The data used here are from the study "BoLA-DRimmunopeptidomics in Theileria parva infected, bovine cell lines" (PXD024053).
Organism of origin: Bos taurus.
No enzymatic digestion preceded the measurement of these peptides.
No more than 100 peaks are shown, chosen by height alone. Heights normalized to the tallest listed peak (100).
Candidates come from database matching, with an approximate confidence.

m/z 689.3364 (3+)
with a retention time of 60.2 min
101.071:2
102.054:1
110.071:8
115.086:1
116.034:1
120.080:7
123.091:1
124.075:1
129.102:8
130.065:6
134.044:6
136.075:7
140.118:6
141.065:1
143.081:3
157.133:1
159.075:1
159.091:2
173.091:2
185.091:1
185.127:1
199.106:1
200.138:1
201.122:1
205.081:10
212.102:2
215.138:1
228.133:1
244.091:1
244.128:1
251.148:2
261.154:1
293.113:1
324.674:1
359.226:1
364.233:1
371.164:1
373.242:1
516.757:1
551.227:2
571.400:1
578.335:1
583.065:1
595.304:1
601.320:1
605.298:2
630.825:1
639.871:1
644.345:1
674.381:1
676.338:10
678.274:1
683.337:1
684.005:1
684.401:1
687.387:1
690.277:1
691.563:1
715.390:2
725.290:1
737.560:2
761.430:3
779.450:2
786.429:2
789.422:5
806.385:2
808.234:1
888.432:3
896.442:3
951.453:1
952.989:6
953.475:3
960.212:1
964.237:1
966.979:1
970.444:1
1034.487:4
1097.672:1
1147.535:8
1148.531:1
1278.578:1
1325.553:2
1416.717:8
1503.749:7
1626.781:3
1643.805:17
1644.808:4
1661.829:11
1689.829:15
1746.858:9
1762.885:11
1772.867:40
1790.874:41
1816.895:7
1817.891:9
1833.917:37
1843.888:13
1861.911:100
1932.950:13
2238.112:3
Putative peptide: GRDYIALNEDLRSWTAAD (tentative) or GRDYLALNEDLRSWTAAD (tentative)
Mass alone cannot separate the I and L versions.
Neutral mass: 2064.987 Da
Annotation, taking the likeliest candidate: Imm-E 102.054; internal-AA-CO 115.086; y1-H2O 116.034; y1 134.044; Imm-Y 136.075; internal-AA 143.081; internal-IA-CO 157.133; Imm-W 159.091; internal-TA 173.091; internal-IA 185.127; internal-LN-CO 200.138; y2 205.081; internal-LN 228.133; internal-NE 244.091; internal-TAA 244.128; b9++ 516.757; b5 605.298; b6 676.338; precursor-H2O+++ 683.337; a7 761.430; b7 789.422; b17++ 966.979; y9 1034.487; b10 1147.535; b10 isotope 1148.531; b12 1416.717; b13 1503.749; a14 1661.829; b14 1689.829; a15 1762.885; b15-H2O 1772.867; b15 1790.874; a16 1833.917; b16-H2O 1843.888; b16 1861.911; b17 1932.950